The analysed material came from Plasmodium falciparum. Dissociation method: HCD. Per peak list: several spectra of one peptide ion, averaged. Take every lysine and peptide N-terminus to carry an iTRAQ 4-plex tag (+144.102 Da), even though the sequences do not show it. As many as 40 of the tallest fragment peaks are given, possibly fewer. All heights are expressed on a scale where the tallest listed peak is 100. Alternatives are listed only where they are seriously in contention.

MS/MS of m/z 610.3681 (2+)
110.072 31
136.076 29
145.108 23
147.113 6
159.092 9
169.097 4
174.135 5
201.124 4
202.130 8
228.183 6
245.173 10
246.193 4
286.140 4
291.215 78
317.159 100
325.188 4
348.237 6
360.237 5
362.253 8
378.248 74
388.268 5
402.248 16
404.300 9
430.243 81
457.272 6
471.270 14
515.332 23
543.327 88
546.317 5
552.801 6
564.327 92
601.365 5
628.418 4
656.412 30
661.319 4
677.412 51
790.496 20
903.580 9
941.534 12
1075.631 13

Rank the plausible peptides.
GDLLIWSK
ID confidence: firm
Other possibilities: none

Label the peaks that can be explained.
317.16 -> b2, 564.33 -> y3, 543.33 -> b4, 430.24 -> b3, 291.22 -> y1, 378.25 -> y2, 677.41 -> y4, 656.41 -> b5, 145.11 -> cleaved tag, 515.33 -> a4, 790.50 -> y5, 402.25 -> a3, 159.09 -> imm W, 903.58 -> y6, 202.13 -> b1, 360.24 -> y2-H2O, 174.14 -> a1, 601.37 -> parent-H2O 2+, 546.32 -> y3-H2O, 628.42 -> a5